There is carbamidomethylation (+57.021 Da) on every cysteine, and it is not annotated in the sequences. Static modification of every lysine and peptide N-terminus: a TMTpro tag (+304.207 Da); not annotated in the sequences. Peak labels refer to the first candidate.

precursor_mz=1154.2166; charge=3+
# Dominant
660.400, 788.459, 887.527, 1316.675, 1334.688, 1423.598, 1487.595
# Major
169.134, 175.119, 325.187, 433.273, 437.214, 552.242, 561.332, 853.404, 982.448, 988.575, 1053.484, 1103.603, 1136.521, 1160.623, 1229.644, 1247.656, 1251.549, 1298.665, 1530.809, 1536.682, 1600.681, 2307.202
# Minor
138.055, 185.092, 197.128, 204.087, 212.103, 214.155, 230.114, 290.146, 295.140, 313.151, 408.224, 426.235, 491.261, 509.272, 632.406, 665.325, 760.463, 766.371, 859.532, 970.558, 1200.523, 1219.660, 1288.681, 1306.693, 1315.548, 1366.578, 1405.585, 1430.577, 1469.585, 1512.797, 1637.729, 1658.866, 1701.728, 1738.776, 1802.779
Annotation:
- 175.119: y1
- 290.146: y2
- 437.214: y3
- 552.242: y4
- 665.325: y5
- 766.371: y6
- 853.404: y7
- 982.448: y8
- 1053.484: y9
- 1200.523: y10
- 1315.548: y11
- 1430.577: y12
- 1487.595: y13
- 1600.681: y14
- 1701.728: y15
- 1802.779: y16
- 433.273: b1
- 561.332: b2
- 660.400: b3
- 788.459: b4
- 887.527: b5
- 988.575: b6
- 1103.603: b7
- 1160.623: b8
- 1247.656: b9
- 1334.688: b10
- 1530.809: b12
- 1658.866: b13
- 1136.521: y10-CH4SO
- 1251.549: y11-CH4SO
- 1366.578: y12-CH4SO
- 1423.598: y13-CH4SO
- 1469.585: y13-H2O
- 1536.682: y14-CH4SO
- 1637.729: y15-CH4SO
- 1738.776: y16-CH4SO
- 970.558: b6-H2O
- 1229.644: b9-H2O
- 1316.675: b10-H2O
- 1512.797: b12-H2O
- 632.406: a3
- 760.463: a4
- 859.532: a5
- 1219.660: a9
- 1306.693: a10
- 169.134: internal PV-CO
- 185.092: internal SP
- 197.128: internal PV
- 212.103: internal QT-H2O
- 230.114: internal QT
- 325.187: internal PVQ
- 426.235: internal PVQT
Assignment: QQVQVTDGSSPVQTTIGDDM(+15.99)AESTLDFDR
Estimated probability: 0.99
Lower-ranked matches: none close
Modifications: oxidation on M20
Mass error: +0.2 ppm
Matched intensity: 92%
Backbone bonds with an ion: 27 of 28
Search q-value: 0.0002
Source protein: Protein piccolo (Pclo, Q9JKS6)
Species: Rattus norvegicus
Stretches of unproven order: P11-V12

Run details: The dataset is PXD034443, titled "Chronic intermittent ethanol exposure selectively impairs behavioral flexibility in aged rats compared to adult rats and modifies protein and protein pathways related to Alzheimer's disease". The sample derives from Rattus norvegicus. Sample details: material: hippocampus; time: aged (70 weeks old at start); tmt mix: ethanol gavage and water gavage rats; fraction: 8. The proteins underwent trypsin digestion. Instrument: Q Exactive HF.